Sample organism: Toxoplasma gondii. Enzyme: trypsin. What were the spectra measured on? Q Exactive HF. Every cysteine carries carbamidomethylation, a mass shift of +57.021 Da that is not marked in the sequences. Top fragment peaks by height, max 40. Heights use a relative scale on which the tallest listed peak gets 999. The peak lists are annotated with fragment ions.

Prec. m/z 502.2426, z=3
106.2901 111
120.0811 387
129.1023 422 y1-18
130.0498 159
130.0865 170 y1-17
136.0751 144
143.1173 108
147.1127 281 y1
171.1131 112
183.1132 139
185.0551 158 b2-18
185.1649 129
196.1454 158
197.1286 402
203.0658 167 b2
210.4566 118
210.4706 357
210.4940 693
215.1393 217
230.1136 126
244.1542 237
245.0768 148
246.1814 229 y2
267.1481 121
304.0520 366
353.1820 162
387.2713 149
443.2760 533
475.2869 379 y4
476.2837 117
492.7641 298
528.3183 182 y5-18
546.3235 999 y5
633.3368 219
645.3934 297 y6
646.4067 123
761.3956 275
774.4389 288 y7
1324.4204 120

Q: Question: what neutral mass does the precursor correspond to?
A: Using (m/z − 1.00728) × 3, the mass is 1503.706 Da.

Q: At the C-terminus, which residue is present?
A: Lysine, i.e. K.

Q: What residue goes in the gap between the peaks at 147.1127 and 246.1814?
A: gap=99.0687; residue=valine (V); residue mass=99.0684

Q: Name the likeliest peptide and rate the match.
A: DSEGNLDEVATQVK (99%)

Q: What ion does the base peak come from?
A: At m/z 546.3235: y5, corresponding to the last 5 residues (ATQVK), charge 1+.

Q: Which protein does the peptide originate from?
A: Eukaryotic translation initiation factor 5A (TGME49_251810, A0A125YIS4), residues 120 to 133.